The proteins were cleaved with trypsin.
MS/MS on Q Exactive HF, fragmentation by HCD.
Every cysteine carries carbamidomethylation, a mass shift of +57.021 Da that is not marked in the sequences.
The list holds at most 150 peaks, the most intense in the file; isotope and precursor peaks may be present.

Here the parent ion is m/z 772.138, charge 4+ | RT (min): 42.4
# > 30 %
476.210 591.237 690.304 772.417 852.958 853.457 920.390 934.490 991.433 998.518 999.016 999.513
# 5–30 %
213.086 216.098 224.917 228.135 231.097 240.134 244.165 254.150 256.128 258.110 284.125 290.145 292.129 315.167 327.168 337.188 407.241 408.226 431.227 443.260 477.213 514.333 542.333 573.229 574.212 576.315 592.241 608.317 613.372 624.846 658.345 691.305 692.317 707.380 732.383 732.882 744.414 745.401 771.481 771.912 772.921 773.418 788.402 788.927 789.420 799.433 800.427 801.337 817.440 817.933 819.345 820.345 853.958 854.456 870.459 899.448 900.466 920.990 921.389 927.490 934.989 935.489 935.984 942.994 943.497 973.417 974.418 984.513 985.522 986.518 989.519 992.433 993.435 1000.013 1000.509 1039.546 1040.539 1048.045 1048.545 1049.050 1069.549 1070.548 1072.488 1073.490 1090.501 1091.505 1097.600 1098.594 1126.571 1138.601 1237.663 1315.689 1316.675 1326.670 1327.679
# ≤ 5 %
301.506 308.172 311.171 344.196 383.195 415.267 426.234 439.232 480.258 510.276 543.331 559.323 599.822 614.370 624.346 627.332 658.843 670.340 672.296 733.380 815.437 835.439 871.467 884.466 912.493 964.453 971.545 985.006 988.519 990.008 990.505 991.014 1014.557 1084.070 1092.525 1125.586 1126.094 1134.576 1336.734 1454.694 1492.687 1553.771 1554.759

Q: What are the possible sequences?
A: KTNVVAGEAGGITQHIGAYQVATEVN(+0.98)GEDR, probability 0.99

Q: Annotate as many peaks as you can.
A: {"213.086": "int TE-18", "216.098": "int TN", "228.135": "int QV", "231.097": "int TE", "258.110": "int AGE", "290.145": "y2", "292.129": "int YQ", "308.172": "int HIG", "315.167": "int TNV", "327.168": "b3-17", "344.196": "b3", "415.267": "a4", "426.234": "b4-17", "443.260": "b4", "476.210": "y4", "477.213": "y4 M+1", "480.258": "int ITQH", "514.333": "a5", "542.333": "b5", "573.229": "y5-18", "574.212": "y5-17", "591.237": "y5", "592.241": "y5 M+1", "599.822": "b13^2", "613.372": "b6", "614.370": "b6 M+1", "672.296": "y6-18", "690.304": "y6", "691.305": "y6 M+1", "732.383": "b15^2", "732.882": "b15^2 M+1", "733.380": "b15^2 M+2", "788.927": "b16^2", "799.433": "b8", "801.337": "y7-18", "817.440": "b17^2", "819.345": "y7", "820.345": "y7 M+1", "852.958": "b18^2", "853.457": "b18^2 M+1", "853.958": "b18^2 M+2", "854.456": "b18^2 M+3", "870.459": "b9", "871.467": "b9 M+1", "920.390": "y8", "921.389": "y8 M+1", "927.490": "b10", "934.490": "b19^2", "934.989": "b19^2 M+1", "935.489": "b19^2 M+2", "935.984": "b19^2 M+3", "973.417": "y9-18", "974.418": "y9-18 M+1", "984.513": "b11", "985.522": "b11 M+1", "986.518": "b11 M+2", "989.519": "b20-18^2", "990.008": "b20-17^2", "990.505": "b20-17^2 M+1", "991.014": "b20-17^2 M+2", "991.433": "y9", "992.433": "y9 M+1", "993.435": "y9 M+2", "998.518": "b20^2", "999.016": "b20^2 M+1", "999.513": "b20^2 M+2", "1000.013": "b20^2 M+3", "1039.546": "b21-17^2", "1048.045": "b21^2", "1048.545": "b21^2 M+1", "1049.050": "b21^2 M+2", "1072.488": "y10-18", "1073.490": "y10-18 M+1", "1090.501": "y10", "1091.505": "y10 M+1", "1097.600": "b12", "1098.594": "b12 M+1", "1125.586": "b23-17^2", "1126.094": "b23-17^2 M+1"}

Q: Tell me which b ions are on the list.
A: b3, b4, b5, b6, b8, b9, b10, b11, b12, b13, b15, b16, b17, b18, b19, b20 and b21.